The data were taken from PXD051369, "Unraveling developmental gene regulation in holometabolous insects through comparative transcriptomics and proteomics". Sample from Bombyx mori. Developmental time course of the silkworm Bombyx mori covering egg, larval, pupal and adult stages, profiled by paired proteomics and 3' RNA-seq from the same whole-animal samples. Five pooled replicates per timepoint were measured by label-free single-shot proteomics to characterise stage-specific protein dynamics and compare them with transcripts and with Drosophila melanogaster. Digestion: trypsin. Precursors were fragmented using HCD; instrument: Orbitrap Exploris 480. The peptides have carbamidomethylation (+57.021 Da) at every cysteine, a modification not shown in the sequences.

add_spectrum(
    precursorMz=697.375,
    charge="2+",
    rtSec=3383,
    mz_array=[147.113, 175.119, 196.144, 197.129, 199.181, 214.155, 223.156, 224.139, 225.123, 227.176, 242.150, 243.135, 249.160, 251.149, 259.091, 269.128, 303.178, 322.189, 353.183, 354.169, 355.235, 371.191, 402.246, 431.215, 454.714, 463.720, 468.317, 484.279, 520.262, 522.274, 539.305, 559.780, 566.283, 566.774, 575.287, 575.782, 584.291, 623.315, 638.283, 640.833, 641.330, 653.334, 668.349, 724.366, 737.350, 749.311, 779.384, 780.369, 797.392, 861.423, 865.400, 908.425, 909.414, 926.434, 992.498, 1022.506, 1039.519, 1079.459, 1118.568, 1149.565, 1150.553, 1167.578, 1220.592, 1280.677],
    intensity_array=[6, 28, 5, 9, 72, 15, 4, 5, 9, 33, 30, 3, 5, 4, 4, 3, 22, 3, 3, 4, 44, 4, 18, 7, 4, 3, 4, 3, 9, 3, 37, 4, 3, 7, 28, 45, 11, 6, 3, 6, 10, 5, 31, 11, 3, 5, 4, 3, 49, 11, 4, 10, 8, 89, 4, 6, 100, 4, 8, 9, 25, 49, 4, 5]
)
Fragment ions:
- 175.12: y1
- 303.18: y2
- 402.25: y3
- 539.31: y4
- 668.35: y5
- 797.39: y6
- 926.43: y7
- 463.72: y7++
- 1039.52: y8
- 520.26: y8++
- 1167.58: y9
- 584.29: y9++
- 640.83: y10++
- 227.18: b2
- 355.24: b3
- 468.32: b4
- 992.50: b8
- 522.27: y4-NH3
- 779.38: y6-H2O
- 780.37: y6-NH3
- 908.43: y7-H2O
- 909.41: y7-NH3
- 454.71: y7-H2O++
- 1149.57: y9-H2O
- 1150.55: y9-NH3
- 575.29: y9-H2O++
- 575.78: y9-NH3++
- 199.18: a2
- 214.16: internal-LQ-CO
- 225.12: internal-LE-H2O
- 242.15: internal-LQ
- 243.14: internal-LE
- 259.09: internal-EE
- 353.18: internal-QLE-H2O
- 371.19: internal-QLE
- 484.28: internal-LQLE
Sequences that fit:
1) LLQLEEEHVQR [near certain]
Mods: none
Chemical formula: C60H100N18O20
Intensity explained: 84%
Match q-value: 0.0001
Observed mass: 1392.735 Da
Order not shown by the fragments: none